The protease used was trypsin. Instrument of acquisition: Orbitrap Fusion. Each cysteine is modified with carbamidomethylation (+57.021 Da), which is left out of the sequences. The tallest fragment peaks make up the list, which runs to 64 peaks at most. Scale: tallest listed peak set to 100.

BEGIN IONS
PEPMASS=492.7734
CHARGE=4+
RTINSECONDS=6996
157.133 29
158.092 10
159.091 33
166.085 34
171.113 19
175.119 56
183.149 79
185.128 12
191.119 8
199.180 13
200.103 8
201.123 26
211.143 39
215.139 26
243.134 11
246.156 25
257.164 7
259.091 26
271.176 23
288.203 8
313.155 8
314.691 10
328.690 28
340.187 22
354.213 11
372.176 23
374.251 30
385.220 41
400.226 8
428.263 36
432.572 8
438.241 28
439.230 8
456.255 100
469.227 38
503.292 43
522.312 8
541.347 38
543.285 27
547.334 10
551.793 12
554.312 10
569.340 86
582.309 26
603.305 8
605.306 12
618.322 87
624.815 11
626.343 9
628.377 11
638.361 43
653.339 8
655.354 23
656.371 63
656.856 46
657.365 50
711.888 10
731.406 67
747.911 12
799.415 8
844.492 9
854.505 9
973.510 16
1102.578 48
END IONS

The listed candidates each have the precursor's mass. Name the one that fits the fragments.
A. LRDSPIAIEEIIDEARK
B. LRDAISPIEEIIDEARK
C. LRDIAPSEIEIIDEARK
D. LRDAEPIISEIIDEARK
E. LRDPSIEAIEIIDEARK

The peptide is LRDAISPIEEIIDEARK (B). The b and y ions that match come to 8 for A, 14 for B, 7 for C, 7 for D and 6 for E.

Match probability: 99%
Fragment assignments:
y3	374.251
y4	503.292
y5	618.322
y6	731.406
y7	844.492
y9	1102.578
y9 2+	551.793
y11 2+	656.856
y11 3+	438.241
b3	385.220
b4	456.255
b5	569.340
b6	656.371
b6 2+	328.690
y9-NH3 2+	543.285
y13-H2O 2+	747.911
b4-NH3	439.230
b6-H2O	638.361
a4	428.263
a5	541.347
a6	628.377
internal-AI-CO	157.133
internal-PI-CO	183.149
internal-AI	185.128
internal-IS	201.123
internal-PI	211.143
internal-IE-CO	215.139
internal-IE	243.134
internal-EE	259.091
internal-PIE	340.187
internal-IEE	372.176
internal-PIEE	469.227
internal-PIEEI	582.309